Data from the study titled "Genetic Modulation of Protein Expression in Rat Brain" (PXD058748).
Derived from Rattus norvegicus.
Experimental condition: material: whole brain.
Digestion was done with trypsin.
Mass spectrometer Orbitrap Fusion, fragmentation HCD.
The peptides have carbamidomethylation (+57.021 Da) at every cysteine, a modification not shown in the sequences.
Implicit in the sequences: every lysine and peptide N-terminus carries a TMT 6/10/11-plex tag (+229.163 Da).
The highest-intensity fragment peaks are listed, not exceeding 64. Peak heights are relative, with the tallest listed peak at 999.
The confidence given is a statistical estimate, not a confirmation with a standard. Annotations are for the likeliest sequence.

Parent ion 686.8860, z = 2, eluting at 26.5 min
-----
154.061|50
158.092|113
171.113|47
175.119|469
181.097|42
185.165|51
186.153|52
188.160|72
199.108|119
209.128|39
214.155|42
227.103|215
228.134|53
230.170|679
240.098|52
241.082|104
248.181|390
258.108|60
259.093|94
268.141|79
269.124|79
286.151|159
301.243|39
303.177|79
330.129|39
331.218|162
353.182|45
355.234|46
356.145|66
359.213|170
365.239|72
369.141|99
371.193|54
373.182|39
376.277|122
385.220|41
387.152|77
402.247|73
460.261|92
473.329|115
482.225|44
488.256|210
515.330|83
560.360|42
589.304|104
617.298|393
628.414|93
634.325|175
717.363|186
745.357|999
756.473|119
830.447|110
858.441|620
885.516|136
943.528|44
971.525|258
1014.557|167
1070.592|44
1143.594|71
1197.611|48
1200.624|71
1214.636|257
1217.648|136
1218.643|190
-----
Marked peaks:
ion	m/z
y1 +R	175.119
y2 +Q	303.177
y3 +V	402.247
y4 +L	515.330
y5 +L	628.414
y6 +Q	756.473
y7 +E	885.516
y8 +E	1014.557
b1 +E	359.213
b2 +E	488.256
b3 +E	617.298
b4 +Q	745.357
b5 +L	858.441
b6 +L	971.525
b7 +V	1070.592
y1-NH3	158.092
y2-NH3	286.151
y3-NH3	385.220
a1	331.218
a2	460.261
a3	589.304
a4	717.363
a5	830.447
a6	943.528
int VQ	228.134
int EQ-H2O	240.098
int EE-H2O	241.082
int EQ	258.108
int EE	259.093
int EQL-H2O	353.182
int QLL	355.234
int EEQ-H2O	369.141
int EQL	371.193
int EEQ	387.152
cleaved tag	230.170
Proposed peptides: {"EEEQLLVQR": "99%"}
Modifications: only the fixed ones; Monoisotopic mass: 1371.7561 Da; Error: +1.0 ppm; Intensity explained: 69%; Bond coverage: 8 of 8; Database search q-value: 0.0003; Precursor neutral mass: 1371.757 Da